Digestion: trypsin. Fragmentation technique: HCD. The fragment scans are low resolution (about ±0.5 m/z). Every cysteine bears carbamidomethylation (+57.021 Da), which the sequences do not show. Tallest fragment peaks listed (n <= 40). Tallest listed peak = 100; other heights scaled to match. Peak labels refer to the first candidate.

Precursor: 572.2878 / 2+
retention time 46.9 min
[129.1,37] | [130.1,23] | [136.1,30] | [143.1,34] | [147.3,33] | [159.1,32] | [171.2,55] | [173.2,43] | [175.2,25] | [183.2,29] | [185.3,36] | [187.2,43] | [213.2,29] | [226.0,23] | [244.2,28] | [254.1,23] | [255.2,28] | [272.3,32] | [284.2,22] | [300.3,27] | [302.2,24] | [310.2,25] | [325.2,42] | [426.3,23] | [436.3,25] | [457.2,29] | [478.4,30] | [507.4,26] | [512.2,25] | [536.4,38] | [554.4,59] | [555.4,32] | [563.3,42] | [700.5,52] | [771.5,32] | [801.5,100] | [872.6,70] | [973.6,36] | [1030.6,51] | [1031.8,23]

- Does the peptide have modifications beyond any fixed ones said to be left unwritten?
  No, none to report.

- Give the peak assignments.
  147.3  y1 +K
310.2  y2 +Y
457.2  y3 +F
700.5  y6 +GEG
801.5  y7 +T
872.6  y8 +A
973.6  y9 +T
1030.6  y10 +G
171.2  b2 +LG
272.3  b3 +T
129.1  y1-H2O
325.2  b4-H2O
426.3  b5-H2O
143.1  a2
244.2  a3
563.3  precursor-H2O^2
136.1  imm Y
1031.8  y10 isotope

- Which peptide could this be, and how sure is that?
  LGTATGEGFYK
Probability correct: 0.99

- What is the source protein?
  3-hydroxyacyl-CoA dehydrogenase, putative (DR_A0143, Q9RZ10), residues 324 to 334.

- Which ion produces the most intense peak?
  For m/z 801.5, the assignment is y7: the last 7 residues (TGEGFYK), charge 1+.